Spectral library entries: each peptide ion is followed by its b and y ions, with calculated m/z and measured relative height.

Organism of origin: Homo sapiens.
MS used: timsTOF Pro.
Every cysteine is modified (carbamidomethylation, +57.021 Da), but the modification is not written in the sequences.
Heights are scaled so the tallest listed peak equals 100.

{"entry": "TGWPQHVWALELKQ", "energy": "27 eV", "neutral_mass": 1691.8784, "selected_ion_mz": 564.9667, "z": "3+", "data": [[275.171,51,"y2"],[345.156,65,"b3"],[388.255,53,"y3"],[442.208,57,"b4"],[517.298,41,"y4"],[532.259,80,"b9²⁺"],[562.317,100,"y9²⁺"],[630.382,76,"y5"],[674.872,67,"y11²⁺"],[701.419,61,"y6"],[707.326,35,"b6"],[796.423,21,"y13²⁺"],[806.394,27,"b7"],[887.499,24,"y7"],[986.567,63,"y8"],[992.474,45,"b8"],[1123.626,9,"y9"],[1305.637,50,"b11"]]}

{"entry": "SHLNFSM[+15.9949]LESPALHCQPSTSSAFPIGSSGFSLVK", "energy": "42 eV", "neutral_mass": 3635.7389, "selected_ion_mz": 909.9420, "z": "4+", "data": [[338.182,51,"b3"],[369.213,44,"y7²⁺"],[412.729,48,"y8²⁺"],[417.184,31,"b7²⁺"],[446.297,38,"y4"],[452.225,30,"b4"],[538.247,42,"b9²⁺"],[546.308,72,"y11²⁺"],[581.763,47,"b10²⁺"],[599.294,12,"b5"],[619.843,60,"y12²⁺"],[650.387,28,"y6"],[722.350,49,"b13²⁺"],[737.419,25,"y7"],[824.451,35,"y8"],[833.361,24,"b7"],[881.473,100,"y9"],[934.925,42,"b16²⁺"],[946.445,15,"b8"],[994.557,45,"y10"],[1026.967,40,"b18²⁺"],[1075.488,19,"b9"],[1077.491,38,"b19²⁺"],[1091.609,58,"y11"],[1164.523,50,"b21²⁺"],[1200.041,34,"b22²⁺"],[1238.678,22,"y12"],[1273.576,29,"b23²⁺"]]}

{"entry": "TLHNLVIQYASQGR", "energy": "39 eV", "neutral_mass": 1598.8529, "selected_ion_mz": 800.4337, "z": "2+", "data": [[232.140,43,"y2"],[352.198,39,"b3"],[447.231,41,"y4"],[466.241,100,"b4"],[518.268,37,"y5"],[579.325,59,"b5"],[678.393,83,"b6"],[681.331,53,"y6"],[791.477,25,"b7"],[809.390,59,"y7"],[919.536,7,"b8"],[922.474,62,"y8"],[1021.543,35,"y9"],[1082.599,14,"b9"],[1134.627,16,"y10"],[1248.670,25,"y11"]]}

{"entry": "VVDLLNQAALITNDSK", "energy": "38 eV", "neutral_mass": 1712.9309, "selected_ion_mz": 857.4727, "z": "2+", "data": [[314.171,54,"b3"],[427.255,78,"b4"],[463.215,62,"y4"],[540.339,59,"b5"],[564.262,100,"y5"],[654.382,37,"b6"],[677.346,29,"y6"],[782.441,44,"b7"],[790.430,75,"y7"],[861.468,88,"y8"],[924.515,31,"b9"],[932.505,22,"y9"],[1037.599,11,"b10"],[1060.563,42,"y10"],[1150.683,12,"b11"],[1174.606,64,"y11"],[1287.690,11,"y12"]]}

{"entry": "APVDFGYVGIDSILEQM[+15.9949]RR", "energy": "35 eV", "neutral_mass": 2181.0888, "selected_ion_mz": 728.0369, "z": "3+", "data": [[268.166,23,"b3"],[331.220,20,"y2"],[383.193,58,"b4"],[524.782,45,"y8²⁺"],[530.261,32,"b5"],[582.296,22,"y9²⁺"],[587.282,8,"b6"],[606.314,11,"y4"],[638.838,21,"y10²⁺"],[667.348,55,"y11²⁺"],[716.882,43,"y12²⁺"],[735.357,14,"y5"],[750.346,3,"b7"],[798.414,29,"y13²⁺"],[826.925,77,"y14²⁺"],[848.441,13,"y6"],[849.414,3,"b8"],[900.459,37,"y15²⁺"],[906.436,11,"b9"],[957.973,100,"y16²⁺"],[1007.507,58,"y17²⁺"],[1019.520,7,"b10"],[1048.557,8,"y8"],[1056.033,16,"y18²⁺"],[1163.584,4,"y9"],[1333.689,9,"y11"]]}

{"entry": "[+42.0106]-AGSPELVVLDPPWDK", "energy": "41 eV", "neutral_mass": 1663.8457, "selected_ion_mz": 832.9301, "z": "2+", "data": [[484.204,10,"b5"],[597.288,12,"b6"],[642.325,100,"y5"],[696.356,22,"b7"],[757.352,5,"y6"],[870.436,22,"y7"],[969.504,16,"y8"],[1068.572,4,"y9"],[1310.699,21,"y11"],[1407.752,36,"y12"]]}

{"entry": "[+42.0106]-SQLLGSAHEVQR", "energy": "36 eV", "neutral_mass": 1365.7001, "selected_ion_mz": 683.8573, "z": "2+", "data": [[258.108,45,"b2"],[371.193,100,"b3"],[402.246,59,"y3"],[484.277,62,"b4"],[531.289,70,"y4"],[628.330,33,"b6"],[668.347,55,"y5"],[739.385,56,"y6"],[883.438,87,"y8"],[996.522,25,"y9"],[1109.606,40,"y10"]]}

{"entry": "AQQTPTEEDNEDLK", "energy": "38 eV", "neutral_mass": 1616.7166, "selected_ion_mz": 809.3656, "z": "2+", "data": [[200.103,38,"b2"],[260.197,9,"y2"],[328.162,90,"b3"],[375.224,94,"y3"],[429.209,78,"b4"],[504.266,51,"y4"],[618.309,38,"y5"],[627.310,49,"b6"],[733.336,43,"y6"],[756.352,43,"b7"],[862.379,33,"y7"],[885.395,38,"b8"],[991.421,44,"y8"],[1000.422,17,"b9"],[1092.469,72,"y9"],[1189.522,100,"y10"],[1243.507,17,"b11"],[1290.570,43,"y11"],[1418.628,30,"y12"]]}

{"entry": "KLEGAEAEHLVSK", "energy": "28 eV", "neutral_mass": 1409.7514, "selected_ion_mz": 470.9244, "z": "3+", "data": [[234.145,49,"y2"],[242.186,84,"b2"],[292.182,59,"y5²⁺"],[333.213,44,"y3"],[371.229,40,"b3"],[392.222,39,"y7²⁺"],[428.250,50,"b4"],[446.297,82,"y4"],[456.743,51,"y8²⁺"],[483.238,100,"b9²⁺"],[492.261,62,"y9²⁺"],[499.287,20,"b5"],[520.772,65,"y10²⁺"],[539.780,55,"b10²⁺"],[583.356,41,"y5"],[585.293,52,"y11²⁺"],[628.330,38,"b6"],[632.830,52,"b12²⁺"],[699.367,52,"b7"],[712.399,52,"y6"],[783.436,73,"y7"],[828.410,41,"b8"],[912.479,39,"y8"],[965.469,40,"b9"],[983.516,18,"y9"],[1040.537,35,"y10"],[1078.553,23,"b10"],[1169.580,26,"y11"]]}